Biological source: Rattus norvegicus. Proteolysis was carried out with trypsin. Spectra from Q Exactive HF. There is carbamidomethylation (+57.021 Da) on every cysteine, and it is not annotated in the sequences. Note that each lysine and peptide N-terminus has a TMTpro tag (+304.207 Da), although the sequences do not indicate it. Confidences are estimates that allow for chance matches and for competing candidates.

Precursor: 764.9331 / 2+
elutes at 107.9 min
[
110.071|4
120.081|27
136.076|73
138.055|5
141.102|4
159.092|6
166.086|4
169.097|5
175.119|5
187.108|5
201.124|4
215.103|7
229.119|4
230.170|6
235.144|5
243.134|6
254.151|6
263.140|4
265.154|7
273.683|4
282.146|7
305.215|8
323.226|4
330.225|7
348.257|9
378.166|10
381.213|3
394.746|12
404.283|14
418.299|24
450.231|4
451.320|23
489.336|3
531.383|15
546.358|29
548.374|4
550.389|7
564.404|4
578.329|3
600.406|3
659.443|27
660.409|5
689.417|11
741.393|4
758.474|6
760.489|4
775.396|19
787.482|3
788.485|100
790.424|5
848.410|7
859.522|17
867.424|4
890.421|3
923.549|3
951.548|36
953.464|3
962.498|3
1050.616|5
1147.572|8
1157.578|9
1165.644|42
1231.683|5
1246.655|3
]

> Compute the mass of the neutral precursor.
1527.852 Da, the result of (m/z minus 1.00728) times 2.

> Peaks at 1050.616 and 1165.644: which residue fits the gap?
The gap amounts to 115.028; the matching residue is aspartate (D) at residue mass 115.027.

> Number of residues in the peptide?
It contains 10 residues.

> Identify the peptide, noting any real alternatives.
1. LQLEYVDVVF (0.99)

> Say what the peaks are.
F immonium 120.081
Y immonium 136.076
y1 166.086
int(VD-CO) 187.108
int(VD) 215.103
int(YV-CO) 235.144
int(LE) 243.134
int(YV) 263.140
y2 265.154
whole tag 305.215
int(YVD) 378.166
b1 418.299
b2 546.358
b3 659.443
a4 760.489
b4 788.485
a5 923.549
b5 951.548
b6 1050.616
b7 1165.644